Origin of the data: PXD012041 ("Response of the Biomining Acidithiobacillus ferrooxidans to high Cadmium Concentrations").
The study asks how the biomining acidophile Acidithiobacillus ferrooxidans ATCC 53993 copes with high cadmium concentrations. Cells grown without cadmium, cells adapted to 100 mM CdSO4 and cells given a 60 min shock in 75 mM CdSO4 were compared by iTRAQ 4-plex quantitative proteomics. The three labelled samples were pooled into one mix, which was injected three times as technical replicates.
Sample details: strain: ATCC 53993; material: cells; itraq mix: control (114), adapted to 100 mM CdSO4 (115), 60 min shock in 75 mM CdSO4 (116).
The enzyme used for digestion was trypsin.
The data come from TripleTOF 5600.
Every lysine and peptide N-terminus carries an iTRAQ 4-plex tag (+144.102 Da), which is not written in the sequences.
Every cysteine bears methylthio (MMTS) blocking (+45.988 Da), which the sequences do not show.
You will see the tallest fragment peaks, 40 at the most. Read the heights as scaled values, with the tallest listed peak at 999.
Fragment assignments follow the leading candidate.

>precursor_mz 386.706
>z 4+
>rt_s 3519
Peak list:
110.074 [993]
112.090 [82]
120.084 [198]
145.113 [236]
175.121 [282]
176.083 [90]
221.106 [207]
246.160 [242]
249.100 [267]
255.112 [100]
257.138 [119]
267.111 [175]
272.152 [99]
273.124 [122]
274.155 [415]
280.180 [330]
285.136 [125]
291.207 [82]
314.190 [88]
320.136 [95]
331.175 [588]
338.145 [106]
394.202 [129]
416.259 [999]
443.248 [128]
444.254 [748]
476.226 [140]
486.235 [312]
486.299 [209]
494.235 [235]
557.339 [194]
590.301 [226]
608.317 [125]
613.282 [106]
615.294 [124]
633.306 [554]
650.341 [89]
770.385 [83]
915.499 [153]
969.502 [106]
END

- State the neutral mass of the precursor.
  The value is 1542.795 Da, the product of (m/z − 1.00728) and 4.

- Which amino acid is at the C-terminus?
  Arginine, symbol R.

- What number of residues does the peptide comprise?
  It contains 12 residues.

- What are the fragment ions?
  y1 175.121
y5 650.341
y6(2+) 394.202
y8(2+) 494.235
b1 274.155
b2 331.175
b3 444.254
b4 557.339
y2-NH3 273.124
y4-NH3 486.235
y5-NH3 633.306
a1 246.160
a3 416.259
int EH-H2O 249.100
int HF-CO 257.138
int EH 267.111
int HF 285.136
int AEH-H2O 320.136
int AEH 338.145
int FGRD 476.226
H immonium 110.074
F immonium 120.084

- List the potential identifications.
  1) EGLLAEHFGRDR (confidence 99%)